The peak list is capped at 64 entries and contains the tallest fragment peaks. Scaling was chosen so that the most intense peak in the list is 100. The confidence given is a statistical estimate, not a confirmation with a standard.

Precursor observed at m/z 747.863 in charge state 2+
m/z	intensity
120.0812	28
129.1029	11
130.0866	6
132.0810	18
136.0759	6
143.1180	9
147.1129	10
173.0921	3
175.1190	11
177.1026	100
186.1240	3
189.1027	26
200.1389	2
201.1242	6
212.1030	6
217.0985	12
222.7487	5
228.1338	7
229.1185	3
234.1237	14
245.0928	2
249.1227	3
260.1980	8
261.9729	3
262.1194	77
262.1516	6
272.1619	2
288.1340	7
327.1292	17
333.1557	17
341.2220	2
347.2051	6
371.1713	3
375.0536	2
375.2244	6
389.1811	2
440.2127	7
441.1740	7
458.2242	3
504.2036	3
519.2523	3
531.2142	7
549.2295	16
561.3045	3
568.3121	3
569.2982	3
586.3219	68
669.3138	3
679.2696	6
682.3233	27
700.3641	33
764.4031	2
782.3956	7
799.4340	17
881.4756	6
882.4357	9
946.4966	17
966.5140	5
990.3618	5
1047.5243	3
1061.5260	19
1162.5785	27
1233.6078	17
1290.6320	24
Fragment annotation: 147.11 (y1) | 260.20 (y2) | 375.22 (y3) | 586.32 (y5) | 700.36 (y6) | 799.43 (y7) | 946.50 (y8) | 1061.53 (y9) | 1162.58 (y10) | 1233.61 (y11) | 1290.63 (y12) | 262.12 (b2) | 333.16 (b3) | 549.23 (b5) | 129.10 (y1-18) | 130.09 (y1-17) | 568.31 (y5-18) | 569.30 (y5-17) | 782.40 (y7-17) | 531.21 (b5-18) | 177.10 (a1) | 234.12 (a2) | 173.09 (int AT) | 201.12 (int DL-28) | 212.10 (int NP) | 229.12 (int DL) | 327.13 (int PND) | 440.21 (int PNDL) | 441.17 (int NPND) | 120.08 (imm(F))
First choice: [Carbamidomethyl]-FGATDFVNPNDLK (good, 85%)
Mods: carbamidomethylation on the N-terminus | Measured neutral mass: 1493.711 Da | Order not shown by the fragments: P9-N10

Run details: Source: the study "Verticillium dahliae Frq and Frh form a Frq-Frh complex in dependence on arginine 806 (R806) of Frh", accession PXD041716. Taxonomy: Verticillium dahliae JR2. Conditions of this sample: strain: JR2; material: mycelium; medium: simulated xylem medium; time: 2 days; extract: GFP pull-down eluate. Digestion enzyme: trypsin. The instrument was Q Exactive HF. The software merged each recognised isotope cluster into one peak at charge 1.